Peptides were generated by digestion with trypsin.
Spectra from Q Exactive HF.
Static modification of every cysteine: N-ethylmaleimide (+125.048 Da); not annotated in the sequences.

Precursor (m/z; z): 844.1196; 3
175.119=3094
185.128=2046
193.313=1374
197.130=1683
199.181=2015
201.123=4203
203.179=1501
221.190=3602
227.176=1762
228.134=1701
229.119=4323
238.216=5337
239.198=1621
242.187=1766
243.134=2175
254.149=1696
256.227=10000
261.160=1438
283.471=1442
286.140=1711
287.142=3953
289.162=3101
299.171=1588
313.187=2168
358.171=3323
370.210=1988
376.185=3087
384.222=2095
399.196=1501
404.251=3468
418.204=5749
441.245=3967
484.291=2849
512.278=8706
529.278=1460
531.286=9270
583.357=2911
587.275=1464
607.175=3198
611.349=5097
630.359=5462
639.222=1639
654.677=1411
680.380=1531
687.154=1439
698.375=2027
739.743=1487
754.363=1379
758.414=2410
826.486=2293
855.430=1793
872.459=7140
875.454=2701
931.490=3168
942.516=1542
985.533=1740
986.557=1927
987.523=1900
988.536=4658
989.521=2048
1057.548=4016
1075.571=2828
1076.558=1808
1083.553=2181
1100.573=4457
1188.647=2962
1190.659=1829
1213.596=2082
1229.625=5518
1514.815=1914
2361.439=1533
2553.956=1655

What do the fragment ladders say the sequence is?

The precursor is at m/z 844.1196, its charge is 3+, and its neutral mass is 2529.337 Da.

Beginning at water plus a proton (19.018), read the y ions from the C-terminus:
y1 175.119: +156.101 = R
y2 289.162: +114.043 = N
y3 418.204: +129.042 = E
y4 531.286: +113.082 = L/I
y5 630.359: +99.073 = V
y6 758.414: +128.055 = Q
y7 872.459: +114.045 = N
y8 985.533: +113.074 = L/I
y9 1100.573: +115.040 = D
y10 1229.625: +129.052 = E
From the end of the y ladder to the whole peptide (MH+): 1300.72 = residues left unassigned

b ions, from the N-terminus, starting at a proton (1.007):
b2 229.119: +228.112 = a mass that would fit D + L/I, or E + V, or M + P
b3 376.185: +147.066 = F
b? 875.454: +499.269 = residues left unassigned
b? 988.536: +113.082 = L/I
b? 1075.571: +87.035 = S
b? 1188.647: +113.076 = L/I

From b 1188.647, y 1229.625 and the neutral mass: 113.08 = L/I

Combined: [gap 228.112]F[gap 499.269]LSLLEDLNQVLENR. These steps give only the mass of each gap. L is written for L/I.

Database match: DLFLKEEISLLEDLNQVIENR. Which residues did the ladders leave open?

DL accounts for the 228.112 gap (calc. 228.111).
LKEE accounts for the 499.269 gap (calc. 499.264).
Calculated mass 2529.333 Da; observed 2529.337 Da.

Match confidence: 0.99
Peak labels: 175.119 y1+; 289.162 y2+; 418.204 y3+; 531.286 y4+; 630.359 y5+; 758.414 y6+; 872.459 y7+; 985.533 y8+; 1100.573 y9+; 1229.625 y10+; 229.119 b2+; 376.185 b3+; 875.454 b7+; 988.536 b8+; 1075.571 b9+; 1188.647 b10+; 855.430 y7-NH3+; 1083.553 y9-NH3+; 358.171 b3-H2O+; 1057.548 b9-H2O+; 529.278 b9-H2O++; 201.123 a2+; 199.181 LL-CO internal; 227.176 LL internal; 228.134 LN internal; 242.187 LK internal; 243.134 EI internal; 261.160 LF internal